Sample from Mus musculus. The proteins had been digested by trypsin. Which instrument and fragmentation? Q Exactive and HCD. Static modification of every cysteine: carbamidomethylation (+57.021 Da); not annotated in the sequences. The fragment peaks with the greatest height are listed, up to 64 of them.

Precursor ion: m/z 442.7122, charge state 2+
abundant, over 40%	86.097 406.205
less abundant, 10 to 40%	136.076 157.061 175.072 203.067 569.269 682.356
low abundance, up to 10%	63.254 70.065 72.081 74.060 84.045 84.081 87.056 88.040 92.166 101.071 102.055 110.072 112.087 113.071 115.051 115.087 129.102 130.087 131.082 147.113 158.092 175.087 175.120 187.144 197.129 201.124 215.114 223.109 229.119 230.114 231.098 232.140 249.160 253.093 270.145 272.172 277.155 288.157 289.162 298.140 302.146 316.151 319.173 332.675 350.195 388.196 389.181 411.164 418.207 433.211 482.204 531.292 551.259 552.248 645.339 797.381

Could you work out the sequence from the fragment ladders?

For the precursor at m/z 442.7122 in charge state 2+, the neutral mass is 883.410 Da.

y ladder, read from the C-terminal end, beginning with water plus a proton (19.018):
y1 175.120: +156.102 = R
y2 232.140: +57.020 = G
y3 319.173: +87.033 = S
y4 406.205: +87.032 = S
y5 569.269: +163.064 = Y
y6 682.356: +113.087 = L/I
y7 797.381: +115.025 = D
MH+ - last y ion: 87.04 = S

b ions in order from the N-terminus, measured from a proton (1.007):
b2 203.067: +202.060 = a gap consistent with A + M, or D + S
b3 316.151: +113.084 = L/I

Match: SDLYSSGR, calculated mass 883.404 Da. These steps cannot tell L from I.

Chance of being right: 99%
Explained peaks:
86.10 → L/I immonium
88.04 → D immonium
112.09 → R-NH3 immonium
136.08 → Y immonium
158.09 → y1-NH3+
175.07 → a2+
175.12 → y1+
201.12 → internal DL-CO
203.07 → b2+
215.11 → y2-NH3+
229.12 → internal DL
232.14 → y2+
249.16 → internal LY-CO
277.16 → internal LY
288.16 → a3+
298.14 → b3-H2O+
302.15 → y3-NH3+
316.15 → b3+
319.17 → y3+
332.68 → y6-H2O++
388.20 → y4-H2O+
389.18 → y4-NH3+
406.21 → y4+
551.26 → y5-H2O+
552.25 → y5-NH3+
569.27 → y5+
682.36 → y6+
797.38 → y7+